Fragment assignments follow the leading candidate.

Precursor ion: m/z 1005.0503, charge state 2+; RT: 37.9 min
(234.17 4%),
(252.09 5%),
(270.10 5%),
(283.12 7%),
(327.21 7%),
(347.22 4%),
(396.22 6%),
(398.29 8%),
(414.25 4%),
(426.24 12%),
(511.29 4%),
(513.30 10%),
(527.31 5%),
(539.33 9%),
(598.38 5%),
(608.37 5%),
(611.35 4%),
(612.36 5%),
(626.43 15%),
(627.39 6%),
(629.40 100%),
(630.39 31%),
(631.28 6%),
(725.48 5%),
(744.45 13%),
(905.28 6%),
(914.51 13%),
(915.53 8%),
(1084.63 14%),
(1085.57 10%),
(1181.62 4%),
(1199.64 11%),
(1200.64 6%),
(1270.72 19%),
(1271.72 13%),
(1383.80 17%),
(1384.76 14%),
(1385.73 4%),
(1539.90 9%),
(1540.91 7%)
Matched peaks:
234.17: y2
270.10: a3
347.22: y3
527.31: b6
598.38: a7
608.37: b7-H2O
611.35: y6-H2O
612.36: y6-NH3
626.43: b7
627.39: b7 13C
629.40: y6
630.39: y6 13C
744.45: y7
905.28: y19^2
914.51: y9
915.53: y9 13C
1084.63: y11
1085.57: y11 13C
1181.62: y12-H2O
1199.64: y12
1200.64: y12 13C
1270.72: y13
1271.72: y13 13C
1383.80: y14
1384.76: y14 13C
1539.90: y16
1540.91: y16 13C
Sequence: ISPTAGVIADGLGIDPGQISK
Est. probability: 0.99
PTMs: none
Elemental formula: C88H149N23O30
Calculated monoisotopic mass: 2008.0841 Da
Precursor error: +1.0 ppm
Explained intensity: 80%
Cleavages seen: 12 of 20
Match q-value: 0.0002

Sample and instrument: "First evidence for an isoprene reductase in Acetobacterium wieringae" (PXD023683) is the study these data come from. Conditions of this sample: organism: enrichment culture (Acetobacterium wieringae and Comamonas sp.); material: cells; medium: H2/bicarbonate minimal medium; treatment: no isoprene; time: 10 days. The proteins underwent trypsin digestion. Note that the data were acquired on Orbitrap Fusion Lumos with HCD fragmentation. Fragments were measured at unit resolution, so match them within 0.5 m/z.